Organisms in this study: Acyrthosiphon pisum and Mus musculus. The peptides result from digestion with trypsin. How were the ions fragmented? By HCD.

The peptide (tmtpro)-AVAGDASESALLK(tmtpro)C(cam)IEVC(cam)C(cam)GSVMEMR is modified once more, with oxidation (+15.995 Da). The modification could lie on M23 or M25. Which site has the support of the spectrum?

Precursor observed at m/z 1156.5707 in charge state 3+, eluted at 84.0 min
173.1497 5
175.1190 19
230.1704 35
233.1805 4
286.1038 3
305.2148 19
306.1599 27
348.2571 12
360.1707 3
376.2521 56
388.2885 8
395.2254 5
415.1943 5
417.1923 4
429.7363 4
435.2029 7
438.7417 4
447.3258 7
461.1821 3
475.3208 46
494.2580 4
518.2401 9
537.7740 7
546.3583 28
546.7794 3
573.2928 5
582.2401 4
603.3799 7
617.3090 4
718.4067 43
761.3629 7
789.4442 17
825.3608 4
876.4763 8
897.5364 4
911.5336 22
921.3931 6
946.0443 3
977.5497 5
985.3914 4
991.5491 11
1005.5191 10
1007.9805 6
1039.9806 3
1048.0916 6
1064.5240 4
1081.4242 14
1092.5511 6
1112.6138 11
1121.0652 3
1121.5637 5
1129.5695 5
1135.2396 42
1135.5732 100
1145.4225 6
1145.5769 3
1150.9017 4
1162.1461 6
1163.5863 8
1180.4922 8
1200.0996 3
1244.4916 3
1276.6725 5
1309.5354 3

The modified site is M23, giving (tmtpro)-AVAGDASESALLK(tmtpro)C(cam)IEVC(cam)C(cam)GSVM(ox)EMR. y2 at 306.1599 and y3 at 435.2029 will fit M23 but will not fit M25.

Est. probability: 0.99
Fragment ions: 175.1190 = y1, 305.2148 = tag ion, 306.1599 = y2, 348.2571 = a1, 376.2521 = b1, 417.1923 = y3-H2O, 435.2029 = y3, 447.3258 = a2, 475.3208 = b2, 518.2401 = y4-CH4SO, 546.3583 = b3, 582.2401 = y4, 603.3799 = b4, 617.3090 = y5-CH4SO, 718.4067 = b5, 761.3629 = y7-CH4SO, 789.4442 = b6, 825.3608 = y7, 876.4763 = b7, 911.5336 = b13^2+, 921.3931 = y8-CH4SO, 985.3914 = y8, 991.5491 = b14^2+, 1005.5191 = b8, 1007.9805 = y14-CH4SO^2+, 1039.9806 = y14^2+, 1048.0916 = b15^2+, 1081.4242 = y9-CH4SO, 1092.5511 = b9, 1112.6138 = b16^2+, 1135.2396 = prec-CH4SO^3+, 1135.5732 = prec-CH4SO^3+ iso1, 1145.4225 = y9, 1145.5769 = b10-H2O, 1150.9017 = prec-NH3^3+, 1162.1461 = b17^2+, 1163.5863 = b10, 1180.4922 = y10-CH4SO, 1244.4916 = y10, 1276.6725 = b11, 1309.5354 = y11-CH4SO